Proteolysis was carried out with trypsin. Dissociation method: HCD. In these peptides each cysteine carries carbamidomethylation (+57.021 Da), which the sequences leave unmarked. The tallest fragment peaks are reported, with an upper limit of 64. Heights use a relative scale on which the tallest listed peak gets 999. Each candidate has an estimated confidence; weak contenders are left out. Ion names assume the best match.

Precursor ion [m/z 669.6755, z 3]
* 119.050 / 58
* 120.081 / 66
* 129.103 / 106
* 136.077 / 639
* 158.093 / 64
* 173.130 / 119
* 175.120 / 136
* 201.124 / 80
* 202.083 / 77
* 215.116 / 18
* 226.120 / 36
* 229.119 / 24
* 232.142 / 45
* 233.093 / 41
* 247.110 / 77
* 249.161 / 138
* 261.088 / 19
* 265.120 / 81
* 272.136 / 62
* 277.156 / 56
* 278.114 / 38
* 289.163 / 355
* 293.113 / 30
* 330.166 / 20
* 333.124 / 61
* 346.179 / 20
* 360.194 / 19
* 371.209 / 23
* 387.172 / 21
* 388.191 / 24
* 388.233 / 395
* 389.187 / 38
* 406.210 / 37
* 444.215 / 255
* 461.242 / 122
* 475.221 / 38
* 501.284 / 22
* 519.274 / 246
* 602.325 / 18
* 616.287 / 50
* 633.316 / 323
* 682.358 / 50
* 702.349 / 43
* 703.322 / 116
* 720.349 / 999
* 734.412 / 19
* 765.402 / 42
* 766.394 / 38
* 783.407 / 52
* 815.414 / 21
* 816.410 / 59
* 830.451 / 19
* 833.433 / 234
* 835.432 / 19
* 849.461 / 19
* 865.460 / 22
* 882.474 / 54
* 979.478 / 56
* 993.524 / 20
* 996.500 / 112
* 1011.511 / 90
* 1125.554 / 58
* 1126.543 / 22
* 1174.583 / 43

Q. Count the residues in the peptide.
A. The peptide is 17 residues long.

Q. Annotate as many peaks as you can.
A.
* 175.120 = y1
* 232.142 = y2
* 289.163 = y3
* 388.233 = y4
* 519.274 = y5
* 633.316 = y6
* 720.349 = y7
* 833.433 = y8
* 996.500 = y9
* 865.460 = y15^2+
* 278.114 = b2
* 406.210 = b3
* 682.358 = b5
* 783.407 = b6
* 882.474 = b7
* 1011.511 = b8
* 1174.583 = b9
* 158.093 = y1-NH3
* 215.116 = y2-NH3
* 272.136 = y3-NH3
* 371.209 = y4-NH3
* 616.287 = y6-NH3
* 703.322 = y7-NH3
* 816.410 = y8-NH3
* 979.478 = y9-NH3
* 261.088 = b2-NH3
* 389.187 = b3-NH3
* 501.284 = b4-H2O
* 765.402 = b6-H2O
* 173.130 = internal TV-CO
* 201.124 = internal TV
* 202.083 = internal SN
* 229.119 = internal VE
* 247.110 = internal YT-H2O
* 249.161 = internal LY-CO
* 265.120 = internal YT
* 277.156 = internal LY
* 293.113 = internal EY
* 330.166 = internal TVE
* 333.124 = internal SNM
* 136.077 = imm. Y

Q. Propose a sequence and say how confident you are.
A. YNKLYTVEYLSNMVGGR
Probability: 0.99